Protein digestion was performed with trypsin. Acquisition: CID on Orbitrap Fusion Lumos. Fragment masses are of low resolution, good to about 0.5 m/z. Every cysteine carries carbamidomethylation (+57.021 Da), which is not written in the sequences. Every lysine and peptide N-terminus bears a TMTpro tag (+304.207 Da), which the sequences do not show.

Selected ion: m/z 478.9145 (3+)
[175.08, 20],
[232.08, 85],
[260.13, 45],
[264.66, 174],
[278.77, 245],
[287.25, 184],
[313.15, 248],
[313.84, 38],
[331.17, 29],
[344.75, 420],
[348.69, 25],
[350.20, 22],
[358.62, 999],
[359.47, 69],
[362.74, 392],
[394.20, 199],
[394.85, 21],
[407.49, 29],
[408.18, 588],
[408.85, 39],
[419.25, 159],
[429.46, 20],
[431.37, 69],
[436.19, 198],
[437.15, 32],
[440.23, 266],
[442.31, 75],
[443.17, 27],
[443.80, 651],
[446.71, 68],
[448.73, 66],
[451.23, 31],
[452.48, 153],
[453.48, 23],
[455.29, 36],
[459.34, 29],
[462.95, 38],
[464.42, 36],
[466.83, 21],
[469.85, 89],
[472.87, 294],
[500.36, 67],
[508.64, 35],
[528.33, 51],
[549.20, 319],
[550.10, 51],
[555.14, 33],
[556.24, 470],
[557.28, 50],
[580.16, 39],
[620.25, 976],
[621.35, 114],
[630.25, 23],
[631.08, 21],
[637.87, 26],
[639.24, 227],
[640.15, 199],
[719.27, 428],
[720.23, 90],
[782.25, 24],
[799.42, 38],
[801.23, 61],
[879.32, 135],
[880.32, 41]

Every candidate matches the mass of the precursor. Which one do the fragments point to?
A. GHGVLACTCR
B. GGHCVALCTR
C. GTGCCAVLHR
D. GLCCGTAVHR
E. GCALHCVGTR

Answer: B, GGHCVALCTR. Matching b and y ions: 8 for A, 17 for B, 3 for C, 3 for D and 3 for E.

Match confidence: high
Peak annotations:
175.08  y1
278.77  b3++
358.62  b4++ or y9+++
408.18  b5++
419.25  b2
436.19  y3
437.15  y3 isotope
440.23  y7++
443.80  b6++
472.87  parent-H2O+++
508.64  y8++
549.20  y4
550.10  y4 isotope
556.24  b3
557.28  b3 isotope
620.25  y5
621.35  y5 isotope
719.27  y6
720.23  y6 isotope
879.32  y7
880.32  y7 isotope